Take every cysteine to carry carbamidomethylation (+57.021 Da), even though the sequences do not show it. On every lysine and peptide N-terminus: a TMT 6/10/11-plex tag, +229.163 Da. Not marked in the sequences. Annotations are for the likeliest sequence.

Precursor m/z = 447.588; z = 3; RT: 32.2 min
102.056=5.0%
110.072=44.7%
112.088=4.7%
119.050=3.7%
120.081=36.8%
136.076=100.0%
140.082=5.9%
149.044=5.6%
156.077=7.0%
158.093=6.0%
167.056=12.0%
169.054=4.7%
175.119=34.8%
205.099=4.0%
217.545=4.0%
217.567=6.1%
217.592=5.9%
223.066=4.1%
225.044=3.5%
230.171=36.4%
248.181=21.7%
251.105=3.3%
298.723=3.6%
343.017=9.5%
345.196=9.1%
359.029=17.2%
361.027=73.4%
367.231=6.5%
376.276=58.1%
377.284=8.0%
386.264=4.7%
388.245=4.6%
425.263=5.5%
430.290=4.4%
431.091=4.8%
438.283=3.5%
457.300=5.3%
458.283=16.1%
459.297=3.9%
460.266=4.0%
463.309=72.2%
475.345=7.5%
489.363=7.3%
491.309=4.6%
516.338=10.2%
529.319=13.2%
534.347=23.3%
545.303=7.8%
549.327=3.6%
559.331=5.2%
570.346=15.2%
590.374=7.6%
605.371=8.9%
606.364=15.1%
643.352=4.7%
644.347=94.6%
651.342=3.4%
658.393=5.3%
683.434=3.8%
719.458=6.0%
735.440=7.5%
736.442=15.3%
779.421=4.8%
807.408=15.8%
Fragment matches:
* 136.076 = immonium Y
* 230.171 = cleaved tag
* 345.196 = b(1)
* 376.276 = y(1)
* 430.290 = a(2)
* 458.283 = b(2)
* 463.309 = y(2)
* 516.338 = y(3)-18
* 529.319 = b(3)
* 534.347 = y(3)
* 644.347 = b(4)
* 779.421 = a(5)
* 807.408 = b(5)
Possible sequences: {"DLADYASK": 0.99}
Calculated mass: 1339.7389 Da
Explained intensity: 47%
Bond coverage: 7 of 7
Species: Rattus norvegicus
Precursor neutral mass: 1339.742 Da
Order taken from the database: none

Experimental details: Organism: Rattus norvegicus. Sample conditions: material: adenohypophysis; multiplexed conditions: negative control and GnRH (gonadorelin) treated. enzyme=trypsin. How were the spectra acquired? On Q Exactive HF, using HCD.